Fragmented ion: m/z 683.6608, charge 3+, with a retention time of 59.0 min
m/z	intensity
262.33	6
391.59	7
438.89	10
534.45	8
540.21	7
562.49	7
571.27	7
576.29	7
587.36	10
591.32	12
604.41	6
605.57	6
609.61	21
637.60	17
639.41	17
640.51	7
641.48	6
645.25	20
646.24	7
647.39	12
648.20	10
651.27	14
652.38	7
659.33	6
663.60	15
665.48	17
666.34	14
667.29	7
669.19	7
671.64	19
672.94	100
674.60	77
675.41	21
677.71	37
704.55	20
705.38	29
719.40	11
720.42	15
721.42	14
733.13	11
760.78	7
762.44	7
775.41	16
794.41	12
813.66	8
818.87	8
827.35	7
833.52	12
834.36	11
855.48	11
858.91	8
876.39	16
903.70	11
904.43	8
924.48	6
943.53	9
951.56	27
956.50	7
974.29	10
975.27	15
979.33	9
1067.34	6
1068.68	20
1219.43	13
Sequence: FN(deam)AQGWGPSNLTAQGDSAVK [toss-up, 55%]; alternatively FNAQ(deam)GWGPSNLTAQGDSAVK [long shot, 25%]
The site of the modification is ambiguous.
Measured neutral mass: 2047.961 Da
Explained peaks, taking the likeliest candidate: 438.89: y(9)^2; 576.29: y(6); 672.94: y(14)^2; 677.71: precursor-18^3; 704.55: y(7); 705.38: b(6); 762.44: b(7); 775.41: y(8); 794.41: y(16)^2; 876.39: y(9); 951.56: y(19)^2

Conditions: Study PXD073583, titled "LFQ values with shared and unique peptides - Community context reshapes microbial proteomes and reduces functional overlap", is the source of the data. Conditions of this sample: medium: YCFA medium. Digestion: trypsin. Precursor fragmentation: CID. Fragment masses are of low resolution, good to about 0.5 m/z.